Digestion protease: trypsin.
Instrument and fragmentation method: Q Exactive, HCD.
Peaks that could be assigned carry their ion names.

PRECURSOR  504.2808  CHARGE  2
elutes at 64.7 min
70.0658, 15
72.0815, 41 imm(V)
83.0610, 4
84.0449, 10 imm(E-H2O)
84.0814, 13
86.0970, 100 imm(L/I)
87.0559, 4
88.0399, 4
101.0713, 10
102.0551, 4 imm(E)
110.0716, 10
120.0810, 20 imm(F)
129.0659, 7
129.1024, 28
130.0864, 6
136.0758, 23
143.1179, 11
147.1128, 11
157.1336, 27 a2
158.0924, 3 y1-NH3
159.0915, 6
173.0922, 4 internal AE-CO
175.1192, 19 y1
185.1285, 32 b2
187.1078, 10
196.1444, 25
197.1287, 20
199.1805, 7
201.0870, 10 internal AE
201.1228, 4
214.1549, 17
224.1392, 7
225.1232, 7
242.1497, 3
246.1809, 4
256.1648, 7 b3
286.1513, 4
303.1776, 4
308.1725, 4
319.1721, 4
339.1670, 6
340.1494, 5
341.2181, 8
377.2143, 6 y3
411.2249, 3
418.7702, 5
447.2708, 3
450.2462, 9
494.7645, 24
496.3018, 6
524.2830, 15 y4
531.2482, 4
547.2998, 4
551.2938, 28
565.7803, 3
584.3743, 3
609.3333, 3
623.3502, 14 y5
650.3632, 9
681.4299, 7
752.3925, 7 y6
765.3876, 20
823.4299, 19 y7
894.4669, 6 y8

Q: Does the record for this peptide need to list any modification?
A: No modification to report.

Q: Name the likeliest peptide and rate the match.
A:
1. LAAEVFTTR 0.99

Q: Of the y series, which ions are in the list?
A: y1, y3, y4, y5, y6, y7 and y8.

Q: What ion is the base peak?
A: The signal at m/z 86.0970 is annotated imm(L/I): the immonium ion of leucine or isoleucine.

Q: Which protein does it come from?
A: VWFA domain-containing protein (NEMVEDRAFT_v1g198216, A7RJX9), residues 118 to 126.

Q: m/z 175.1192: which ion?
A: That's y1 at m/z 175.1192, in other words the last residue (R), charge 1+.